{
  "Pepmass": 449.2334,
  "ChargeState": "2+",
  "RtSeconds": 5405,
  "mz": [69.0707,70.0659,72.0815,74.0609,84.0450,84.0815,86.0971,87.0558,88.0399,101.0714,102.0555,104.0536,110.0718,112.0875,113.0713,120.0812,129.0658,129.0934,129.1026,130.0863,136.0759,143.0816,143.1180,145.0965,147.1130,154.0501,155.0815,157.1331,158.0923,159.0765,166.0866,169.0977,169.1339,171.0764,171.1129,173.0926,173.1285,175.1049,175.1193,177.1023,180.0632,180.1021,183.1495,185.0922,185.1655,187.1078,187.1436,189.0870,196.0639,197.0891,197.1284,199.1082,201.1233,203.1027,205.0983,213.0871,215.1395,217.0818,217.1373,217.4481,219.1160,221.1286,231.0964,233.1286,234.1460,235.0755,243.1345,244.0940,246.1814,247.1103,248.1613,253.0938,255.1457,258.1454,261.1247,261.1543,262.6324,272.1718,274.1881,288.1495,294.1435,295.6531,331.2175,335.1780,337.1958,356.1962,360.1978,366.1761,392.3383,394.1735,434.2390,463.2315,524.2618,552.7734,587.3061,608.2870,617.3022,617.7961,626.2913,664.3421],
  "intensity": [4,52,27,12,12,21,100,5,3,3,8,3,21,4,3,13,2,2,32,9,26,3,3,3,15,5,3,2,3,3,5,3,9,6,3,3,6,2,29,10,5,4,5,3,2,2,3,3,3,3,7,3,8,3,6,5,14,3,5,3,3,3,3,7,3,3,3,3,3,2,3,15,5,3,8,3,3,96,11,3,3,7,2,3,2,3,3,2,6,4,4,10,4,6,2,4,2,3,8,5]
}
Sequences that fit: {"YPIHDPR": "75%"}
Peak assignments:
86.0971: L/I immonium
272.1718: y2
70.0659: P immonium
175.1193: y1
136.0759: Y immonium
110.0718: H immonium
253.0938: int. HD
463.2315: int. PIHD
261.1247: b2
626.2913: b5
233.1286: a2
255.1457: y2-NH3
213.0871: int. DP
524.2618: y4
608.2870: b5-H2O
112.0875: R-NH3 immonium
88.0399: D immonium
158.0923: y1-NH3
262.6324: y4++
185.0922: int. DP-CO
356.1962: b3-H2O
366.1761: int. IHD

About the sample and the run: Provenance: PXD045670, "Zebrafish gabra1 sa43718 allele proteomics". Sample: Danio rerio. Recorded for this sample: material: whole brain homogenate. Proteins were digested with trypsin. What were the spectra measured on? Q Exactive.